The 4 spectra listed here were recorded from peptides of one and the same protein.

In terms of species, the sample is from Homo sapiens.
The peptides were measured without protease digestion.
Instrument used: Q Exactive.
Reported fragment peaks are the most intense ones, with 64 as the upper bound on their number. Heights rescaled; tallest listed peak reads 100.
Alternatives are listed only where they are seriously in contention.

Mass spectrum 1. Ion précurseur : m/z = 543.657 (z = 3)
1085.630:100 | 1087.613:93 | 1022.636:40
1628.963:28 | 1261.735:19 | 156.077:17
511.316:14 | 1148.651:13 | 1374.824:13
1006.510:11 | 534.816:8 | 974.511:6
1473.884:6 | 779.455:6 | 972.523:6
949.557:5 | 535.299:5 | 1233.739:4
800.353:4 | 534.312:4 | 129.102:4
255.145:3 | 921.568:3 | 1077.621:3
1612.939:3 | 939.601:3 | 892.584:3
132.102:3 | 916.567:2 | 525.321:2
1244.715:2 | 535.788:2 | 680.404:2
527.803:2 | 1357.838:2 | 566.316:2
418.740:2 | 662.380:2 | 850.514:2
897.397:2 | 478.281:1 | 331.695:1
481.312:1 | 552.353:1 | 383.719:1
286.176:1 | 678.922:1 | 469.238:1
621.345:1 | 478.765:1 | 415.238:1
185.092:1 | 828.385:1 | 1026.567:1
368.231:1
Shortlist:
1) SGQKKLHGLQAILVH - firm
Explained peaks:
y1 156.077
y2 255.145
y3 368.231
b8++ 418.740
y4 481.312
y5 552.353
b11-NH3++ 566.316
y12++ 678.922
y6 680.404
b7 779.455
y8 850.514
a9 921.568
b9 949.557
b10 1077.621
b11 1148.651
a12 1233.739
b12-NH3 1244.715
b12 1261.735
b13 1374.824
b14 1473.884
prec 1628.963

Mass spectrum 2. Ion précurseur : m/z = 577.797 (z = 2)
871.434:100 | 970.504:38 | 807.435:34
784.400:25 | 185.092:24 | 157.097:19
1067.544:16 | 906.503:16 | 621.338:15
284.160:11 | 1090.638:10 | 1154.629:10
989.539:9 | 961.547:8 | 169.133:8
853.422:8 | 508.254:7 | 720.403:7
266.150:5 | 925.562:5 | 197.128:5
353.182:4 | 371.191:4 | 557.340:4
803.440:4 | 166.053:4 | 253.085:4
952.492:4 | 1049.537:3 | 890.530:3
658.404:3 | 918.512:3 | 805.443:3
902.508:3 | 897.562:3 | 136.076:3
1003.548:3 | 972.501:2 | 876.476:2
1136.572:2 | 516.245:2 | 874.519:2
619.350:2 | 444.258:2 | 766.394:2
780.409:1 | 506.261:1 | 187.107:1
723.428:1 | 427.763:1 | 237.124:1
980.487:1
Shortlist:
1) SPVSYLRVSM[+15.9949] - firm
Explained peaks:
Y immonium 136.076
a2 157.097
y1 166.053
internal PV-CO 169.133
b2 185.092
internal VS 187.107
internal PV 197.128
y2 253.085
b3-H2O 266.150
b3 284.160
b4-H2O 353.182
b4 371.191
y4-CH4SO 444.258
y4 508.254
b5-H2O 516.245
y5-CH4SO 557.340
y5 621.338
y6-CH4SO 720.403
y6-H2O 766.394
y6 784.400
b7 803.440
y7-CH4SO 807.435
y7-H2O 853.422
y7 871.434
a8 874.519
b8 902.508
y8-CH4SO 906.503
y8-H2O 952.492
a9 961.547
y8 970.504
b9 989.539
y9-H2O 1049.537

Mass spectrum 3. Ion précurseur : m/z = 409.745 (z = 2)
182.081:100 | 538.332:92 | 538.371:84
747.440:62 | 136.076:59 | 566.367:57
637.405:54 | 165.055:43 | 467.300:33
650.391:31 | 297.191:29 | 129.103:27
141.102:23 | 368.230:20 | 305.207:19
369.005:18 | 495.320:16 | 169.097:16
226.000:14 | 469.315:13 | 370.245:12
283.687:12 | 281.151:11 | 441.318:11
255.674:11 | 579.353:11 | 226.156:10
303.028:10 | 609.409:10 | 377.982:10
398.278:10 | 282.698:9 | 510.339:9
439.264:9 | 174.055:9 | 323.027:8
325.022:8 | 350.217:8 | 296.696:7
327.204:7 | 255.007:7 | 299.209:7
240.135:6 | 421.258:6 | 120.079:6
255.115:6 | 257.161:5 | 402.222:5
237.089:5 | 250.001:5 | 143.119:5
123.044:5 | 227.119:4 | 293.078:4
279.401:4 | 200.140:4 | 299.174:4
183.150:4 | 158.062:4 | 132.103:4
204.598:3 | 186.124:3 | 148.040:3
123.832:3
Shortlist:
1) APAKAVVY - firm
Explained peaks:
Y immonium 136.076
a2 141.102
b2 169.097
y1 182.081
internal AK 200.140
b3 240.135
y2 281.151
internal PAK 297.191
internal KAV 299.209
b4-H2O 350.217
b4 368.230
internal AKAV 370.245
internal KAVV 398.278
b5-H2O 421.258
b5 439.264
internal PAKAV 467.300
a6 510.339
b6 538.332
internal PAKAVV 566.367
y5 579.353
a7 609.409
b7 637.405
y6 650.391
y7 747.440

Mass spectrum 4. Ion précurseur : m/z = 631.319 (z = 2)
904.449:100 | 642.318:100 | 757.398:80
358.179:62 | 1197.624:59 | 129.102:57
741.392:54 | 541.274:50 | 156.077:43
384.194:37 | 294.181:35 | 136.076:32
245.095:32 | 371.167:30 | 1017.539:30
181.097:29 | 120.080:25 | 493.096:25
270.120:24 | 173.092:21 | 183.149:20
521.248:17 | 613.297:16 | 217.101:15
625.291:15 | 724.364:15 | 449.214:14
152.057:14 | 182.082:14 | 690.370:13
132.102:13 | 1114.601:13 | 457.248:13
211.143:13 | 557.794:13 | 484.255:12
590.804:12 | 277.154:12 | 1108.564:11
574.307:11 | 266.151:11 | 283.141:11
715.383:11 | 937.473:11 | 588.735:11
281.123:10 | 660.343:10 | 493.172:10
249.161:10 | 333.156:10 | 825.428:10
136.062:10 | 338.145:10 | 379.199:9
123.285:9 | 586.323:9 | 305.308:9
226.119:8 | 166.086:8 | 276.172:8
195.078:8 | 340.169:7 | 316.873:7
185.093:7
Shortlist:
1) M[+15.9949]PIYVTGITNH - firm
Explained peaks:
Y immonium 136.076
y1 156.077
b2-CH4SO 181.097
internal PI-CO 183.149
internal PI 211.143
a2 217.101
b2 245.095
internal IY-CO 249.161
y2 270.120
internal IY 277.154
b3-CH4SO 294.181
b3-H2O 340.169
b3 358.179
y3 371.167
b4-CH4SO 457.248
y4 484.255
b4 521.248
y5 541.274
y10++ 557.794
y6-NH3 625.291
y6 642.318
y7-NH3 724.364
y7 741.392
y8 904.449
y9 1017.539
y10 1114.601

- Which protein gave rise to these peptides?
  Nuclear pore membrane glycoprotein 210 (NUP210, Q8TEM1).